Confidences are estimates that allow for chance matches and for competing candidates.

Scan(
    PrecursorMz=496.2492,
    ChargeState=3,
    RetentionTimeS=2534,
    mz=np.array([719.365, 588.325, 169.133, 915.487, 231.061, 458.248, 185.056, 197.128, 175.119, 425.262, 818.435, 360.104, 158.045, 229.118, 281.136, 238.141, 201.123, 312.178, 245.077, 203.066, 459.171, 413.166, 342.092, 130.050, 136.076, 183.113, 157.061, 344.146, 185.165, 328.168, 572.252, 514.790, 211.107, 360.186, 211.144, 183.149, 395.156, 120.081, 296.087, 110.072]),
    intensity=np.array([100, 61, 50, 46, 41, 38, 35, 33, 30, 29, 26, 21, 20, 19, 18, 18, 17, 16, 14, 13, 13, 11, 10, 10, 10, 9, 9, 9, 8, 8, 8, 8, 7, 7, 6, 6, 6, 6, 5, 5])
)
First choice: N[Deamidated]DEVLPVMYIHR (firm)
Modified residues: deamidation on N1
Monoisotopic mass: 1485.7286 Da
Cleavages seen: 10 of 11
Protein match: Smad nuclear-interacting protein 1 (SNIP1, Q8TAD8)
Organism: Homo sapiens
Neutral mass: 1485.726 Da
Residues whose order the peaks leave open: N1-D2
Annotation: y1 at 175.12; y2 at 312.18; y3 at 425.26; y4 at 588.33; y5 at 719.37; y5²⁺ at 360.19; y6 at 818.44; y7 at 915.49; y7²⁺ at 458.25; y8²⁺ at 514.79; b2 at 231.06; b3 at 360.10; b4 at 459.17; b5 at 572.25; b3-H2O at 342.09; a2 at 203.07; int PV-CO at 169.13; int LP-CO at 183.15; int PV at 197.13; int EV-CO at 201.12; int EV-H2O at 211.11; int LP at 211.14; int EV at 229.12; int DE at 245.08; int PVM at 328.17; int DEV at 344.15; immonium H at 110.07; immonium Y at 136.08

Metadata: Derived from Homo sapiens. Protein cleavage by trypsin. For these spectra the fragmentation method was HCD.